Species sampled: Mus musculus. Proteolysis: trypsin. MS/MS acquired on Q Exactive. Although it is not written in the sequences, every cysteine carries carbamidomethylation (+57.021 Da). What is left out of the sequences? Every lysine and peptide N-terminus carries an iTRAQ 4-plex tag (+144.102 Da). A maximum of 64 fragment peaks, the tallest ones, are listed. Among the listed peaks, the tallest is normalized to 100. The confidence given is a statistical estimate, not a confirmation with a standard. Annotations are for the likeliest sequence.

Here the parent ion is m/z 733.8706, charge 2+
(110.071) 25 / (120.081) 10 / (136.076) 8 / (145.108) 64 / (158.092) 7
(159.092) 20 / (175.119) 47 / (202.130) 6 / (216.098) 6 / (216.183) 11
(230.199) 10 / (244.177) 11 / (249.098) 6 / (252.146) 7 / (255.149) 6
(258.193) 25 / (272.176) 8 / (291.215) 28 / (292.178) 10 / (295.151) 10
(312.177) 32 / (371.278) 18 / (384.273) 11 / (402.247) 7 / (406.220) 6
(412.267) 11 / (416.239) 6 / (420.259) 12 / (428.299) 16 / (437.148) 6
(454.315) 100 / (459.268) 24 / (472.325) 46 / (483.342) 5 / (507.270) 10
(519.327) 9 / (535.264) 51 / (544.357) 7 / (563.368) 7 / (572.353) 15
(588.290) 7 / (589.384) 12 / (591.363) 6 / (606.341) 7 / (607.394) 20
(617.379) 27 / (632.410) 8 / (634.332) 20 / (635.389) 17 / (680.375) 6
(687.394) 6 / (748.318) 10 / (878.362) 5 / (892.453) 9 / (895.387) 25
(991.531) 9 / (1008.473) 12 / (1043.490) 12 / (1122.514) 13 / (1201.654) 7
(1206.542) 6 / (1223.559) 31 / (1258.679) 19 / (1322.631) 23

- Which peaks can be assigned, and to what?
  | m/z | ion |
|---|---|
| 175.119 | y1 |
| 312.177 | y2 |
| 588.290 | y4 |
| 748.318 | y5 |
| 895.387 | y6 |
| 1008.473 | y7 |
| 1122.514 | y8 |
| 1223.559 | y9 |
| 244.177 | b1 |
| 459.268 | b3 |
| 572.353 | b4 |
| 158.092 | y1-NH3 |
| 295.151 | y2-NH3 |
| 878.362 | y6-NH3 |
| 1206.542 | y9-NH3 |
| 216.183 | a1 |
| 544.357 | a4 |
| 437.148 | internal CFE |
| 110.071 | H immonium |
| 120.081 | F immonium |
| 145.108 | cleaved tag |

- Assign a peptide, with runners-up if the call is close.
  VTNLFCFEHR (prob. 99%)

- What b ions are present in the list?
  b1, b3 and b4.

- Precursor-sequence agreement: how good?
  Using the theoretical m/z of 733.8702, one obtains an error of +0.6 ppm.

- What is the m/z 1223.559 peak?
  The peak at m/z 1223.559 is y9: the last 9 residues (TNLFCFEHR), charge 1+.

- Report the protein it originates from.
  Zinc finger protein-like 1 (Zfpl1, Q9DB43), residues 11 to 20.